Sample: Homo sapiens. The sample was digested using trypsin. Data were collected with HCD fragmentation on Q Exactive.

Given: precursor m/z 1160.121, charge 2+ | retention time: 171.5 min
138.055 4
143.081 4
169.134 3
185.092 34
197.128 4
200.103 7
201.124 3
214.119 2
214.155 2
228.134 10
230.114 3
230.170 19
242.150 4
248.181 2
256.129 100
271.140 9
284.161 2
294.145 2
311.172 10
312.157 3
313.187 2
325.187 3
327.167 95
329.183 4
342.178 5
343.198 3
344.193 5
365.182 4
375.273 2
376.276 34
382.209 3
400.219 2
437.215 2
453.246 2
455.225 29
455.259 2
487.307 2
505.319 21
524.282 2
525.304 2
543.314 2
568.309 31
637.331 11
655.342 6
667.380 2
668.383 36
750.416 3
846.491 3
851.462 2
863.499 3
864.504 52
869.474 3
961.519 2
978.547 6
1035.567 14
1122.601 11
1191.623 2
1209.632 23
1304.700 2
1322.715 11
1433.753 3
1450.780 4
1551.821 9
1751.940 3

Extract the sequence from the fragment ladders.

Charge 2+ and m/z 1160.121 put the neutral mass of the precursor at 2318.227 Da.

y series from the C-terminal end, starting value H2O + H+ (19.018):
y1 376.276: +357.258 = K(+229.16)
y2 505.319: +129.043 = E
y3 668.383: +163.064 = Y
y5 864.504: +196.121 = possibly P + V (order not shown)
y6 978.547: +114.043 = N
y7 1035.567: +57.020 = G
y8 1122.601: +87.034 = S
y9 1209.632: +87.031 = S
y10 1322.715: +113.083 = L/I
y11 1450.780: +128.065 = Q
y12 1551.821: +101.041 = T
y14 1751.940: +200.119 = possibly L/I + S, or T + V (order not shown)
Beyond the last y ion, up to the whole peptide (MH+): 567.29 = a gap (residues unknown)

Here is the b series, read from the N-terminus and starting from a proton (1.007):
b2 185.092: +184.085 = possibly P + S (order not shown)
b3 256.129: +71.037 = A
b4 327.167: +71.038 = A
b5 455.225: +128.058 = Q
b6 568.309: +113.084 = L/I
b7 655.342: +87.033 = S
b9 869.474: +214.132 = possibly L/I + T (order not shown)

Joining the ladders at b 655.342 and y 1551.821: 113.08 = L/I

Putting the steps together: {184.085}AAQLSLTQLSSGN{196.121}YEK(+229.16). This is not a full sequence. L = Leu or Ile.

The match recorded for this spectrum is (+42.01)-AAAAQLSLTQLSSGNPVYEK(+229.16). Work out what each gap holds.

(+42.01)-AA weighs 184.085, for the gap of 184.085.
PV weighs 196.121, for the gap of 196.121.
The peptide's calculated mass is 2318.232 Da.

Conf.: 0.99
Ion assignments: 143.081 = internal AA | 169.134 = internal PV-CO | 185.092 = b2 | 197.128 = internal PV | 200.103 = internal AQ | 201.124 = internal LS | 214.119 = internal AAA | 214.155 = internal QL-CO | 228.134 = a3 | 230.114 = internal TQ | 230.170 = intact tag | 242.150 = internal QL | 256.129 = b3 | 271.140 = internal AAQ | 311.172 = internal NPV | 313.187 = internal AQL | 325.187 = internal LTQ-H2O | 327.167 = b4 | 329.183 = internal QLS | 342.178 = internal AAAQ | 343.198 = internal LTQ | 376.276 = y1 | 400.219 = internal AQLS | 437.215 = b5-H2O | 455.225 = b5 | 487.307 = y2-H2O | 505.319 = y2 | 568.309 = b6 | 637.331 = b7-H2O | 655.342 = b7 | 668.383 = y3 | 750.416 = b8-H2O | 846.491 = y5-H2O | 851.462 = b9-H2O | 864.504 = y5 | 869.474 = b9 | 961.519 = y6-NH3 | 978.547 = y6 | 1035.567 = y7 | 1122.601 = y8 | 1191.623 = y9-H2O | 1209.632 = y9 | 1304.700 = y10-H2O | 1322.715 = y10 | 1433.753 = y11-NH3 | 1450.780 = y11 | 1551.821 = y12 | 1751.940 = y14